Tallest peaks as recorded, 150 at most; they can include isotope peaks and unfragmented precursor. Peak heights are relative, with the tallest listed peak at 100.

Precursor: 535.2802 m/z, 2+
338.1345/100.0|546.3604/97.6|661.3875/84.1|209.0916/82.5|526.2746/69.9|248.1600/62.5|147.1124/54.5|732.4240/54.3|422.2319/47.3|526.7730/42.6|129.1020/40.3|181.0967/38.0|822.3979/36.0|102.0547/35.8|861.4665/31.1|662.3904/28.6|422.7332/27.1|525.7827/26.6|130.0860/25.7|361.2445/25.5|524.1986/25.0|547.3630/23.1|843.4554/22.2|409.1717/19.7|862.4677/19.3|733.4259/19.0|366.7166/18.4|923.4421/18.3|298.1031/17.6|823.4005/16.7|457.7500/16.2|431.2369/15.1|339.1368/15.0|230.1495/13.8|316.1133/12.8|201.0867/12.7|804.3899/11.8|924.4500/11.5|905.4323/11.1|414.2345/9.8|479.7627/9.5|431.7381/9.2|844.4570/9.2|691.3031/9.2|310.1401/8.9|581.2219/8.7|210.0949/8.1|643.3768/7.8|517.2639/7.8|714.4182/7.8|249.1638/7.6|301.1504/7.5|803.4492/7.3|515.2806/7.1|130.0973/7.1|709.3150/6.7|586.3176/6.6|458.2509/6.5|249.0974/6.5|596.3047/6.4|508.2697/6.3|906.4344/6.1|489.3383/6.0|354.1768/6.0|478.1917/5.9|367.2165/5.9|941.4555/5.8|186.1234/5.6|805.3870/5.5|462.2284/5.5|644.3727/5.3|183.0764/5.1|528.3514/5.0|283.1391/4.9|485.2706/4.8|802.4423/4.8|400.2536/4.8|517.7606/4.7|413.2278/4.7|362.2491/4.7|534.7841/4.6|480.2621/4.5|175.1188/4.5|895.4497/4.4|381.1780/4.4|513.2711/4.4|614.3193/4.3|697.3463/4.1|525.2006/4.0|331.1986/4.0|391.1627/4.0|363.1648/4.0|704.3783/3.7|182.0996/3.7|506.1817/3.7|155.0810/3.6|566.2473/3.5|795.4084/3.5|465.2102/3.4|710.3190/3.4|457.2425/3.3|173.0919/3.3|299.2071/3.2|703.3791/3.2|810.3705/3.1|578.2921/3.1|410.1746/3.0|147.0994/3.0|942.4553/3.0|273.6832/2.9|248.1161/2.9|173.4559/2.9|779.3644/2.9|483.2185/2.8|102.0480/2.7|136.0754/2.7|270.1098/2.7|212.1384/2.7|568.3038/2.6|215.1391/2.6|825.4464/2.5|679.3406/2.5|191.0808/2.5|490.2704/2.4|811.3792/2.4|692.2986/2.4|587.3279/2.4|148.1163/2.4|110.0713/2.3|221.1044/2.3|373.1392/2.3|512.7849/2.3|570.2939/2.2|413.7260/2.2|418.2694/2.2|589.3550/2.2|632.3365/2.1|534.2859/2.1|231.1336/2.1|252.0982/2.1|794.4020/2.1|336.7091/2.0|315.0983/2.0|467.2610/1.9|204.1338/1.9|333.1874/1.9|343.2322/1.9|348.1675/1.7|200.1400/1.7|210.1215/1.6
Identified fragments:
- imm(E), 102.0547
- y1-H2O, 129.1020
- y1-NH3, 130.0860
- y1, 147.1124
- y1 M+1, 148.1163
- EA-CO internal, 173.0919
- a2, 181.0967
- a2 M+1, 182.0996
- EA-H2O internal, 183.0764
- GK internal, 186.1234
- b2-H2O, 191.0808
- EA internal, 201.0867
- b2, 209.0916
- b2 M+1, 210.0949
- IT internal, 215.1391
- y2-H2O, 230.1495
- y2-NH3, 231.1336
- y2, 248.1600
- y2 M+1, 249.1638
- y5++, 273.6832
- EAD-H2O internal, 298.1031
- GKI internal, 299.2071
- DGK internal, 301.1504
- a3, 310.1401
- EAD internal, 316.1133
- y6++, 331.1986
- b3, 338.1345
- b3 M+1, 339.1368
- y3-H2O, 343.2322
- y3, 361.2445
- y3 M+1, 362.2491
- y7++, 366.7166
- y7++ M+1, 367.2165
- a4, 381.1780
- b4-H2O, 391.1627
- GKIT internal, 400.2536
- b4, 409.1717
- b4 M+1, 410.1746
- DGKI internal, 414.2345
- y8-H2O++, 422.2319
- y8-H2O++ M+1, 422.7332
- y8++, 431.2369
- y8++ M+1, 431.7381
- b9++, 462.2284
- y9++, 479.7627
- y9++ M+1, 480.2621
- y4, 489.3383
- b5, 524.1986
- b5 M+1, 525.2006
- prec-H2O++, 526.2746
- prec-H2O++ M+1, 526.7730
- y5-H2O, 528.3514
- y5, 546.3604
- y5 M+1, 547.3630
- b6, 581.2219
- y6-H2O, 643.3768
- y6, 661.3875
- y6 M+1, 662.3904
- b7-H2O, 691.3031
- b7, 709.3150
- b7 M+1, 710.3190
- y7-H2O, 714.4182
- y7, 732.4240
- y7 M+1, 733.4259
- a8, 794.4020
- b8-H2O, 804.3899
- b8-H2O M+1, 805.3870
- b8, 822.3979
- b8 M+1, 823.4005
- y8-H2O, 843.4554
- y8-H2O M+1, 844.4570
- y8, 861.4665
- y8 M+1, 862.4677
- a9, 895.4497
- b9-H2O, 905.4323
- b9-H2O M+1, 906.4344
- b9, 923.4421
- b9 M+1, 924.4500
Candidate: (-17.03)-QPEADGKITK, firm, 99%
Mods: cyclisation to pyroglutamate on the N-terminus
Monoisotopic mass: 1068.5451 Da
Share of listed intensity explained: 84%
Backbone bonds with an ion: 9 of 9
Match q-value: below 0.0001
Measured neutral mass: 1068.546 Da

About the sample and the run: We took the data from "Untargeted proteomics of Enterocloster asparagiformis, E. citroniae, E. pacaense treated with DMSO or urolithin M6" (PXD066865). Sample details: material: cell lysate; treatment: vehicle (DMSO); time: 4 h. Proteins were cut into peptides with trypsin. Spectra were acquired on Orbitrap Fusion.